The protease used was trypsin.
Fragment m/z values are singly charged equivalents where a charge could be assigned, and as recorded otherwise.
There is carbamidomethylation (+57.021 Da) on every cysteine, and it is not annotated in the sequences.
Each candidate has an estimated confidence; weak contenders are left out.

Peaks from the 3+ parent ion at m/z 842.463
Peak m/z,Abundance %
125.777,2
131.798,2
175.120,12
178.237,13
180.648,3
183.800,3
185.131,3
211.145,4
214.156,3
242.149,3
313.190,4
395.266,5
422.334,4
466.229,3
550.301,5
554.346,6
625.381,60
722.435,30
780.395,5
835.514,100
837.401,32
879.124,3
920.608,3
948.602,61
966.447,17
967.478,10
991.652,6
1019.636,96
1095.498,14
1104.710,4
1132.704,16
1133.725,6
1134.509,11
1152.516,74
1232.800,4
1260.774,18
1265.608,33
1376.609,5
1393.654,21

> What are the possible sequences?
RAAAALAPLLALQIGEEGTEEFVR
Reliability: 99%

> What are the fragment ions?
835.514 → b9
1019.636 → b11
1152.516 → y10
948.602 → b10
625.381 → b7
1265.608 → y11
837.401 → y7
722.435 → b8
1393.654 → y12
1260.774 → b13
966.447 → y8
1132.704 → b12
1095.498 → y9
175.120 → y1
1134.509 → y10-18
554.346 → b6
1376.609 → y12-17
550.301 → y4
780.395 → y6
395.266 → internal LAPL
211.145 → internal PL
313.190 → b7(2+)
920.608 → a10
242.149 → internal LQ
214.156 → internal LQ-28
185.131 → internal AL

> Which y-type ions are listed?
y1, y4, y6, y7, y8, y9, y10, y11 and y12.